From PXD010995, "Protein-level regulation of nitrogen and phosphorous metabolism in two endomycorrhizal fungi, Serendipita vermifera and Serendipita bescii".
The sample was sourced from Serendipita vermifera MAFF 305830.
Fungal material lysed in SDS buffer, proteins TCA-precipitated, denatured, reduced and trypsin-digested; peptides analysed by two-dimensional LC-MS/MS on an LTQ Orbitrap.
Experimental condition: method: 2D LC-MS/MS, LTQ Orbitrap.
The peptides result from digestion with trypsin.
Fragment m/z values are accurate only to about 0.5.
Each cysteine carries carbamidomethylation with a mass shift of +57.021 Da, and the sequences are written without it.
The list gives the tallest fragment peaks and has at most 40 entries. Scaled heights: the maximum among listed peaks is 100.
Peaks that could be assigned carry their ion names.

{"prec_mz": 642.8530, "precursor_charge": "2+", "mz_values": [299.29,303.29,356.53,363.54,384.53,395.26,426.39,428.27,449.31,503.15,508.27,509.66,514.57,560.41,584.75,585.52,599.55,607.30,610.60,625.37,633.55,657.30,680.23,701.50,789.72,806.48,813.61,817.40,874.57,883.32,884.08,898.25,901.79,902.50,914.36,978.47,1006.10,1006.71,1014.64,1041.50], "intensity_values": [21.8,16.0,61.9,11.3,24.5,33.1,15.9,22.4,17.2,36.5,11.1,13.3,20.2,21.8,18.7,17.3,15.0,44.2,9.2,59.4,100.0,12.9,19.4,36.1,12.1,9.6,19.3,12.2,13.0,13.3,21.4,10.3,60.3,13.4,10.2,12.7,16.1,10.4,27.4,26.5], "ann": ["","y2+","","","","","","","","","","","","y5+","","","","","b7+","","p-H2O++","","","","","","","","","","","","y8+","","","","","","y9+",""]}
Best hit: GVGGILLDAEGQR, probability 90%
PTMs: none
Formula: C54H93N17O19
Theoretical neutral mass: 1283.6834 Da
Bonds covered: 5 of 12
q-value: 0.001
Neutral mass: 1283.691 Da